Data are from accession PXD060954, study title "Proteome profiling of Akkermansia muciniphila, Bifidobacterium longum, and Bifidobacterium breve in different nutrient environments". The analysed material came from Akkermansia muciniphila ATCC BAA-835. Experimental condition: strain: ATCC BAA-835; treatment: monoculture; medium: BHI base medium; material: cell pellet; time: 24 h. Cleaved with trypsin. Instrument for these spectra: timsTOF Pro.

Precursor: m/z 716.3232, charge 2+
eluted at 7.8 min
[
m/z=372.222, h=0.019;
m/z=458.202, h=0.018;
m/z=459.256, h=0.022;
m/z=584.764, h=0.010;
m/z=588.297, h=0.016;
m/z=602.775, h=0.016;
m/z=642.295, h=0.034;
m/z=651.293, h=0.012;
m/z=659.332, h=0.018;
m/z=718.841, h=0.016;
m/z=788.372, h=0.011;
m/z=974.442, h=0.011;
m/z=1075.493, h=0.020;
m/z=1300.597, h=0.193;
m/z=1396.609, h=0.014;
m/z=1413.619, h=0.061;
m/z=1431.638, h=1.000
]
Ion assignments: y(3) +PQK = 372.222, y(4) +S = 459.256, y(5) +E = 588.297, y(6) +A = 659.332, y(7) +E = 788.372, y(9) +GE = 974.442, y(10) +T = 1075.493, y(12) +PQ = 1300.597, b(4) = 458.202, y(12)-17^2 = 642.295, precursor = 1431.638
Ranked matches: {"MPQTGEEAESPQK": 0.99}
Modified residues: none
Molecular formula: C58H94N16O24S
Calculated monoisotopic mass: 1430.6348 Da
Matched intensity: 91%
Bonds covered: 8 of 12
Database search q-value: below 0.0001
Protein: RNA helicase (Amuc_0452, B2UNH8)
Position in protein: 445-457
Protein's organism: Akkermansia muciniphila
Measured neutral mass: 1430.632 Da
Residues whose order the peaks leave open: P2-Q3, G5-E6, P11-K13